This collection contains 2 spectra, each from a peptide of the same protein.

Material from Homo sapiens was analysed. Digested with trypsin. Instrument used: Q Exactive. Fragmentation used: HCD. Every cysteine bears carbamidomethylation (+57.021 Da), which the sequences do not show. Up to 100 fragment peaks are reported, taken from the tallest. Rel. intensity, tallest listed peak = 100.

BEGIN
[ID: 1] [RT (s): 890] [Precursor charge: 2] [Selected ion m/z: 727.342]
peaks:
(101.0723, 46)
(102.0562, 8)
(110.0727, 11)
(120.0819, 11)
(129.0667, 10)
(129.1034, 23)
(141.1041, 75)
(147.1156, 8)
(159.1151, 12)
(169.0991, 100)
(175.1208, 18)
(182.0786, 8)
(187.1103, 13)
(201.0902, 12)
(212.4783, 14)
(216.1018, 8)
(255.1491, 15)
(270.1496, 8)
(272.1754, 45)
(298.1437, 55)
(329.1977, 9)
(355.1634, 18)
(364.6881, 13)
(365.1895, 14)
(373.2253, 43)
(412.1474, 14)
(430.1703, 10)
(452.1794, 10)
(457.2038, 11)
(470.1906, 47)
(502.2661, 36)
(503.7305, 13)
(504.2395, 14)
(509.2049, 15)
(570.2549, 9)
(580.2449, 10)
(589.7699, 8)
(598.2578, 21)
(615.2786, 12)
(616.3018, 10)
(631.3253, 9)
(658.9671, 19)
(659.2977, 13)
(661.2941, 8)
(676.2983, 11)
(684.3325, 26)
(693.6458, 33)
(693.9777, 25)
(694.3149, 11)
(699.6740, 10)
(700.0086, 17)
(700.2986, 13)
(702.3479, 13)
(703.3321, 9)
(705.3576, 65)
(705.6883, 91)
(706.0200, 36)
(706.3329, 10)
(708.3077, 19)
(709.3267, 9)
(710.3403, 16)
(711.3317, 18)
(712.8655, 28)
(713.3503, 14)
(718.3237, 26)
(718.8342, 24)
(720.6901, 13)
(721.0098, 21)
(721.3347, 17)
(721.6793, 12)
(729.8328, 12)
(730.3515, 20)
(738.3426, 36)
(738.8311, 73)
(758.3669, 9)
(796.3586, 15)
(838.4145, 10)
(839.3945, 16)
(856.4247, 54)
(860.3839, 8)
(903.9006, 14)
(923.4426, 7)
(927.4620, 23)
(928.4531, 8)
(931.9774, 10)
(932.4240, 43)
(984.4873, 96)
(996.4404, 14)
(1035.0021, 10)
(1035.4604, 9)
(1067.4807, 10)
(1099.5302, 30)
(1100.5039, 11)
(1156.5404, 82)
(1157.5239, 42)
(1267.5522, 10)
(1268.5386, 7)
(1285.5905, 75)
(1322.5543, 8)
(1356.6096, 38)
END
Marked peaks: y_1 +R = 175.1208 | y_2 +P = 272.1754 | y_3 +T = 373.2253 | y_4 +E = 502.2661 | y_7 +QPE = 856.4247 | y_8 +A = 927.4620 | y_9 +G = 984.4873 | y_10 +D = 1099.5302 | y_11 +G = 1156.5404 | y_12 +E = 1285.5905 | y_13 +A = 1356.6096 | b_2 +PA = 169.0991 | b_3 +E = 298.1437 | b_4 +G = 355.1634 | b_5 +D = 470.1906 | b_7 +GA = 598.2578 | y_2-NH3 = 255.1491 | y_6-H2O = 710.3403 | y_6-NH3 = 711.3317 | y_7-H2O = 838.4145 | y_7-NH3 = 839.3945 | y_11-NH3++ = 570.2549 | y_12-H2O = 1267.5522 | y_12-NH3 = 1268.5386 | b_5-H2O = 452.1794 | b_6-H2O = 509.2049 | b_7-H2O = 580.2449 | b_8-H2O = 708.3077 | a_2 = 141.1041 | a_3 = 270.1496 | parent-H2O++ = 718.3237 | parent-NH3++ = 718.8342 | GA internal = 129.0667 | AE internal = 201.0902 | imm. Q = 101.0723 | imm. E = 102.0562
Shortlist:
  PAEGDGAQPEETPR (confident)

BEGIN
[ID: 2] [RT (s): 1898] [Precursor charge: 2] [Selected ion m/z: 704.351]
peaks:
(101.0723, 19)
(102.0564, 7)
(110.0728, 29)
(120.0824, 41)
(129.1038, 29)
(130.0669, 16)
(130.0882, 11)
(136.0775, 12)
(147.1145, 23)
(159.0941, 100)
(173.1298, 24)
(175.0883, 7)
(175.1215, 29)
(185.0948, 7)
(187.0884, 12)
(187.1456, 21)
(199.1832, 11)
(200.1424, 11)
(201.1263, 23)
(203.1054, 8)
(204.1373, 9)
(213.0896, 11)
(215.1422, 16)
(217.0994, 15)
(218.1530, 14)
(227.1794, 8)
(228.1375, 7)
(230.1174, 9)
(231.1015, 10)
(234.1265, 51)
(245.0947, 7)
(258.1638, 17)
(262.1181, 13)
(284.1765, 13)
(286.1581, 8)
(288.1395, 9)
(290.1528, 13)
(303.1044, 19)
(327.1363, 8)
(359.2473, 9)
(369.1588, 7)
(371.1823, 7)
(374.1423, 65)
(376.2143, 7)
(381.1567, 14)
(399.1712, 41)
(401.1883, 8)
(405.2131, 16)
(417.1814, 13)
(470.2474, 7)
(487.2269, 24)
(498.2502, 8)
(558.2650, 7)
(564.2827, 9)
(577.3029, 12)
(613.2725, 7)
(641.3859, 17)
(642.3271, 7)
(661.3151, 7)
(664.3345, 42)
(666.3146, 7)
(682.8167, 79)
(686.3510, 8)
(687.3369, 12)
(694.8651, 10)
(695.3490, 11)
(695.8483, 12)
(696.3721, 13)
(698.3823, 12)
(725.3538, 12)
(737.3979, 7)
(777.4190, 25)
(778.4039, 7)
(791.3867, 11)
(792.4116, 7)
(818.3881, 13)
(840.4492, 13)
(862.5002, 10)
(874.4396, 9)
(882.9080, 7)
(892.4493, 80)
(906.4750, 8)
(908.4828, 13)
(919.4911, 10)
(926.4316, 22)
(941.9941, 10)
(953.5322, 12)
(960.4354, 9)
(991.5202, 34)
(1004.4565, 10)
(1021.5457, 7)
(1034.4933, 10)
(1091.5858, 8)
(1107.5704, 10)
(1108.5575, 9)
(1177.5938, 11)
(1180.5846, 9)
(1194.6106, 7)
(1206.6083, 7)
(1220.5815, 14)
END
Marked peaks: y_1 +K = 147.1145 | y_2 +G = 204.1373 | y_6 = 577.3029 | y_7 +S = 664.3345 | y_8 +I = 777.4190 | y_9 +D = 892.4493 | y_10 +V = 991.5202 | y_11 +W = 1177.5938 | b_2 +ET = 231.1015 | b_3 +W = 417.1814 | y_1-H2O = 129.1038 | y_1-NH3 = 130.0882 | y_9-H2O = 874.4396 | b_2-H2O = 213.0896 | b_3-H2O = 399.1712 | b_5-H2O = 613.2725 | a_1 = 102.0564 | a_2 = 203.1054 | parent-H2O++ = 695.3490 | TAG internal = 230.1174 | WVD internal = 401.1883 | imm. W = 159.0941 | parent-H2O++ isotope = 695.8483
Shortlist:
  ETWVDISSNTAGK (confident)

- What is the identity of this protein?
  Neutral alpha-glucosidase AB (GANAB, Q14697).

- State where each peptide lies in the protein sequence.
  PAEGDGAQPEETPR (193-206), ETWVDISSNTAGK (320-332).

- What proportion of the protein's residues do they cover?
  Of the 944 residues in the protein, the peptides cover 27, or 3%.